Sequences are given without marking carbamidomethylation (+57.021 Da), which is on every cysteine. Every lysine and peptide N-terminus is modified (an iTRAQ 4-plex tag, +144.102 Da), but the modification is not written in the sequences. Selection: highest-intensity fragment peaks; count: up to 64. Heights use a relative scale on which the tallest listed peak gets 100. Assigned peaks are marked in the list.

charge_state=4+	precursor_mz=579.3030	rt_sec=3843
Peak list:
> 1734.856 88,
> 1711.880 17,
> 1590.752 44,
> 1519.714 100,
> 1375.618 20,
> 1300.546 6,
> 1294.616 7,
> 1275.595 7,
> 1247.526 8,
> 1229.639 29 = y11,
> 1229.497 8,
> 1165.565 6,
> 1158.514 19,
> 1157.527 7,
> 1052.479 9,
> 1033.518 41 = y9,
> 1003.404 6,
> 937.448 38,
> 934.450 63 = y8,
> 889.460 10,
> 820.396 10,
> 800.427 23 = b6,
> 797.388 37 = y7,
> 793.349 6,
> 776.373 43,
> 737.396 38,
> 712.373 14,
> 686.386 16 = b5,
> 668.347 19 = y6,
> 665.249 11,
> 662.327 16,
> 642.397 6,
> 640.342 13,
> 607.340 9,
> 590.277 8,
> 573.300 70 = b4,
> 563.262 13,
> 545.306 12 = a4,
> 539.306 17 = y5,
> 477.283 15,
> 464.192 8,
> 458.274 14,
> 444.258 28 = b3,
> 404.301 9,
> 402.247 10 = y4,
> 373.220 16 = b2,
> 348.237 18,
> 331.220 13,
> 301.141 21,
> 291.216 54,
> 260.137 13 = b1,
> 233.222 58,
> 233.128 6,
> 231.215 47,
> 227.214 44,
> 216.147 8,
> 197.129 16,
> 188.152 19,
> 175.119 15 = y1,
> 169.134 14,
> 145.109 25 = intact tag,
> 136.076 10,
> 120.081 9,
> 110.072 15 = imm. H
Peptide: DLAEINIGDPVVHEEHGIGR
How sure: very high, 99%
Modified residues: only the fixed ones
Precursor error: -0.3 ppm
Matched intensity: 32%
Source protein: Transcription-repair-coupling factor (mfd, A0AB74E9Q0)
Location: 559-578
Observed mass: 2313.183 Da
Order taken from the database: I7-D9, P10-V11, G17-G19

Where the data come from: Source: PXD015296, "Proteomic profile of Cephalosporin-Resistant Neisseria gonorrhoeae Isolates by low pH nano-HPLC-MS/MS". Organism(s): Neisseria gonorrhoeae. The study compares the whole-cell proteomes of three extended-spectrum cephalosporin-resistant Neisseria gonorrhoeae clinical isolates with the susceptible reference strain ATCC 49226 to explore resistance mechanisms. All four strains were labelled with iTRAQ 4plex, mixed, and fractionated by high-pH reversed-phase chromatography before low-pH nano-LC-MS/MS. Sample conditions: material: cells; medium: GC agar; time: 20 h growth; extract: whole-cell lysate, tryptic peptides; itraq channels: reference strain ATCC 49226 (114) and three cephalosporin-resistant clinical isolates (115, 116, 117). Proteolytic enzyme: trypsin. The data come from Q Exactive.